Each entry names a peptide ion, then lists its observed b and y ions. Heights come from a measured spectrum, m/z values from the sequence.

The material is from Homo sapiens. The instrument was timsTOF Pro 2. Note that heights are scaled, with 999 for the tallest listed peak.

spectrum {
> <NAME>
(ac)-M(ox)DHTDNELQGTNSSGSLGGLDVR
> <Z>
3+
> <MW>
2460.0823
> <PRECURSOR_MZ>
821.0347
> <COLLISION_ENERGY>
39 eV
MZ           I            Annotation
274.187      999          y2+
365.216      647          y7++
386.632      442          b6++
389.214      394          y3+
442.139      427          b3+
451.153      205          b7++
502.298      364          y4+
507.695      430          b8++
543.187      175          b4+
559.320      214          y5+
571.725      488          b9++
581.297      587          y12++
600.235      527          b10++
616.341      755          y6+
650.759      81           b11++
658.214      527          b5+
660.331      30           y14++
724.360      518          y15++
729.425      361          y7+
751.297      578          b13++
772.257      75           b6+
780.902      319          y16++
816.457      439          y8+
873.479      559          y9+
901.299      563          b7+
902.445      370          y18++
923.381      397          b17++
960.511      304          y10+
1014.383     433          b8+
1047.543     301          y11+
1079.012     286          y21++
1142.442     409          b9+
1161.586     265          y12+
1199.463     319          b10+
1262.634     322          y13+
1319.655     241          y14+
1414.554     322          b12+
}

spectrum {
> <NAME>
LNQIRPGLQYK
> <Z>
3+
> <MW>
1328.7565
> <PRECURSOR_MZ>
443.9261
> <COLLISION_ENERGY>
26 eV
MZ           I            Annotation
228.134      363          b2+
310.176      256          y2+
356.193      214          b3+
431.251      294          y7++
438.235      281          y3+
487.793      307          y8++
551.822      522          y9++
592.333      325          b10++
608.340      338          y5+
608.844      999          y10++
625.378      267          b5+
705.393      228          y6+
779.452      153          b7+
861.494      272          y7+
974.578      155          y8+
}

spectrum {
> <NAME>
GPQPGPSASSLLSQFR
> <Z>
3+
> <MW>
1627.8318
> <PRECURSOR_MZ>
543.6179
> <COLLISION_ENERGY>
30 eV
MZ           I            Annotation
537.278      999          y4+
596.820      362          y11++
650.362      457          y5+
692.336      417          b8+
763.446      484          y6+
779.368      460          b9+
850.478      220          y7+
937.510      268          y8+
979.484      244          b11+
}

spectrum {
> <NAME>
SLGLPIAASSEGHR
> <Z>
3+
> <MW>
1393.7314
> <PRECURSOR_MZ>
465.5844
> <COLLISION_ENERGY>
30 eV
MZ           I            Annotation
258.145      571          b3+
312.178      213          y2+
336.657      354          y6++
369.199      522          y3+
372.175      90           y7++
407.694      294          y8++
468.282      315          b5+
498.242      170          y4+
512.762      347          y10++
585.274      526          y5+
597.815      330          y12++
672.306      648          y6+
743.343      403          y7+
814.380      999          y8+
927.464      271          y9+
1024.517     122          y10+
1026.547     239          b11+
}

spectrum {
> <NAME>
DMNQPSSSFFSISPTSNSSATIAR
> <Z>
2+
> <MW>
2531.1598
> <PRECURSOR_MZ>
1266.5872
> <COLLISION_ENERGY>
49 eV
MZ           I            Annotation
247.075      808          b2+
361.118      640          b3+
460.288      999          y4+
489.176      724          b4+
586.229      66           b5+
618.357      634          y6+
673.261      718          b6+
847.325      269          b8+
994.393      634          b9+
1104.564     586          y11+
1141.462     299          b10+
1191.596     479          y12+
1228.494     407          b11+
}

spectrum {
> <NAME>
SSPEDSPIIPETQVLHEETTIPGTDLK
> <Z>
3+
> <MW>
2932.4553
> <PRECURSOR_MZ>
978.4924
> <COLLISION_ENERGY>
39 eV
MZ           I            Annotation
260.197      740          y2+
401.167      579          b4+
516.194      491          b5+
603.226      745          b6+
630.346      377          y6+
926.447      635          b9+
945.525      416          y9+
1004.515     557          y18++
1061.057     999          y19++
1166.126     885          y21++
}

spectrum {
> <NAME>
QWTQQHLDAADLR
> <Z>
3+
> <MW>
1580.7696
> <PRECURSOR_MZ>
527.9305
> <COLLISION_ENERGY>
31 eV
MZ           I            Annotation
288.203      999          y2+
403.230      212          y3+
455.741      221          y8++
474.267      247          y4+
519.244      177          b8++
519.770      311          y9++
544.251      233          b4+
545.304      431          y5+
634.323      514          y11++
660.331      997          y6+
672.310      101          b5+
727.363      302          y12++
773.415      382          y7+
910.474      169          y8+
1038.533     195          y9+
}

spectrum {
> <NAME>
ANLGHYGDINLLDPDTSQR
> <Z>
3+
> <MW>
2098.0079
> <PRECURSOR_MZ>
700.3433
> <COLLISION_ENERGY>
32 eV
MZ           I            Annotation
352.172      999          y6++
409.686      968          y7++
528.249      901          b10++
584.791      803          b11++
703.337      294          y6+
818.364      780          y7+
828.363      589          b8+
941.448      518          b9+
1055.490     816          b10+
1281.659     504          b12+
}

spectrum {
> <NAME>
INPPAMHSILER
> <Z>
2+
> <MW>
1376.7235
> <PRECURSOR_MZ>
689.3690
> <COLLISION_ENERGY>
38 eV
MZ           I            Annotation
417.246      959          y3+
530.330      515          y4+
617.362      651          y5+
624.317      732          b6+
754.421      570          y6+
885.461      999          y7+
956.498      676          y8+
1053.551     580          y9+
1150.604     282          y10+
}

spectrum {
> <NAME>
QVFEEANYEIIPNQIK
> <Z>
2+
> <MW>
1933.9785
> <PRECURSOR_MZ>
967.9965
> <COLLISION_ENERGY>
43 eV
MZ           I            Annotation
375.203      576          b3+
502.298      820          y4+
504.245      628          b4+
599.351      999          y5+
633.288      509          b5+
704.325      748          b6+
712.435      370          y6+
818.368      675          b7+
825.519      655          y7+
954.562      390          y8+
981.431      761          b8+
1117.625     132          y9+
1223.558     787          b10+
1231.668     880          y10+
1336.642     642          b11+
}

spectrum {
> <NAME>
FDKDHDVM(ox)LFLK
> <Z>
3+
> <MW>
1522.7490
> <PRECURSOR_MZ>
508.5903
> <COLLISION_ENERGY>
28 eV
MZ           I            Annotation
407.265      520          y3+
429.193      733          b7++
502.711      706          b8++
506.225      365          b4+
520.349      391          y4+
559.253      444          b9++
567.287      661          y9++
631.334      999          y10++
632.787      247          b10++
667.385      433          y5+
688.848      429          y11++
766.453      156          y6+
857.379      84           b7+
1117.498     361          b9+
1133.566     262          y9+
}

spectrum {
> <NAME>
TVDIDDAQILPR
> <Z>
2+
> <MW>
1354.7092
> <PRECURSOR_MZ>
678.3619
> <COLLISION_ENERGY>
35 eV
MZ           I            Annotation
201.123      495          b2+
272.172      468          y2+
316.150      635          b3+
385.256      306          y3+
498.340      328          y4+
544.261      184          b5+
626.398      462          y5+
697.436      640          y6+
730.325      164          b7+
812.462      999          y7+
858.384      276          b8+
927.489      465          y8+
971.468      186          b9+
1040.573     454          y9+
1155.600     351          y10+
}

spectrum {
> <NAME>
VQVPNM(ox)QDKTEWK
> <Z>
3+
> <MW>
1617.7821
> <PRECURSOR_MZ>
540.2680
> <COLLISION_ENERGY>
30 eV
MZ           I            Annotation
228.134      169          b2+
282.145      43           y4++
327.203      256          b3+
333.192      206          y2+
462.235      115          y3+
541.253      84           y8++
563.282      92           y4+
598.274      160          y9++
646.801      999          y10++
685.334      127          b6+
691.377      151          y5+
696.335      223          y11++
760.364      77           y12++
806.404      46           y6+
934.463      101          y7+
1056.514     85           b9+
1081.498     32           y8+
1195.541     65           y9+
1292.594     108          y10+
}